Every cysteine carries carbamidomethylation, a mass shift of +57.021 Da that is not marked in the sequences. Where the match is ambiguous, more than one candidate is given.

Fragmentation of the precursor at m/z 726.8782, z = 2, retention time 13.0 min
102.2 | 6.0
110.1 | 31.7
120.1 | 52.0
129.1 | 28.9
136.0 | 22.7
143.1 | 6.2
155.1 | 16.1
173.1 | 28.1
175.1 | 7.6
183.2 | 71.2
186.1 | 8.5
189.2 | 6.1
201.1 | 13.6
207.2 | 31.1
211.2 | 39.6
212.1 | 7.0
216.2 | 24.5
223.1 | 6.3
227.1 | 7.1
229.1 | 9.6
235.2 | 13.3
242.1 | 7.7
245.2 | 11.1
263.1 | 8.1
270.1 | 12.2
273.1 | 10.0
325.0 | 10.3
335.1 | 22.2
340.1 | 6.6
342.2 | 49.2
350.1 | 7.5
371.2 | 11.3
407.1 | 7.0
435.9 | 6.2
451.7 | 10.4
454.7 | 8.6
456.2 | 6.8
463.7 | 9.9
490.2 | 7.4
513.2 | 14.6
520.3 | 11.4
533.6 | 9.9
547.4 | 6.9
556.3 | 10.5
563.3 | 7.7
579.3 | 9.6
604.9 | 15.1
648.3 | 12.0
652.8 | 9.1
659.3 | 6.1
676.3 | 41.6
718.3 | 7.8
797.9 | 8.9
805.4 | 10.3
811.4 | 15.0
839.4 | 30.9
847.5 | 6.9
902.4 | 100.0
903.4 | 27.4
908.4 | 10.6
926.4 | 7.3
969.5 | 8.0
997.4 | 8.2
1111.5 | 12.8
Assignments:
y2	245.2
y3	342.2
y4	456.2
b4	513.2
b5	676.3
b6	839.4
b7	926.4
b7²⁺	463.7
b8	997.4
b9	1111.5
b9²⁺	556.3
b10²⁺	604.9
y2-H2O	227.1
b5-NH3	659.3
b7-H2O	908.4
a5	648.3
a6	811.4
a8	969.5
imm. Y	136.0
Top candidate: DRLQYYSANPLL [0.99]
Share of listed intensity explained: 28%
Cleavages seen: 7 of 11
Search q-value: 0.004
Order not fixed by the main ion series: D1-Q4

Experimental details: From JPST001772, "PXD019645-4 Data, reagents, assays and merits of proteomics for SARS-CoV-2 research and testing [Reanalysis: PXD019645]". The protein sample was treated with trypsin for digestion. Run on Orbitrap Fusion Lumos. MS2 resolution: low (0.5 m/z tolerance).